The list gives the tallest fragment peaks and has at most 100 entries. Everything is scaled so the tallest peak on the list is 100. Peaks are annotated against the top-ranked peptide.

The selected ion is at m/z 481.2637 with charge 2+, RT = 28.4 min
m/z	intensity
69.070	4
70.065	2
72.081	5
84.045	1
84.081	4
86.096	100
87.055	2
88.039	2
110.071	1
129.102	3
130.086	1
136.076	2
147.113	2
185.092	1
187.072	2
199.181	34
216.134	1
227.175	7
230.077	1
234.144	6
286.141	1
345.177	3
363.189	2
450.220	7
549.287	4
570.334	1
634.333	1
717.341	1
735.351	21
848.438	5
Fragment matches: 147.113 = y1; 234.144 = y2; 363.189 = y3; 450.220 = y4; 549.287 = y5; 735.351 = y7; 848.438 = y8; 227.175 = b2; 129.102 = y1-H2O; 130.086 = y1-NH3; 216.134 = y2-H2O; 345.177 = y3-H2O; 717.341 = y7-H2O; 199.181 = a2; 187.072 = int. GE; 286.141 = int. GEV; 72.081 = imm. V; 84.045 = imm. E-H2O; 84.081 = imm. K-NH3; 86.096 = imm. L/I
Interpretation: ILGEVSESK (0.99)
Modified residues: none | Molecular formula: C41H72N10O16 | Calculated monoisotopic mass: 960.5128 Da | Precursor error: +0.1 ppm | Matched intensity: 92% | Cleavages seen: 7 of 8 | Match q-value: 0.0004 | Species: Helicobacter pylori | Neutral mass: 960.513 Da | Order not fixed by the main ion series: G3-E4

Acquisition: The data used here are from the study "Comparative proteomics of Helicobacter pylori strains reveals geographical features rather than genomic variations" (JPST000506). Conditions of this sample: organism: Helicobacter pylori. Protein cleavage by trypsin.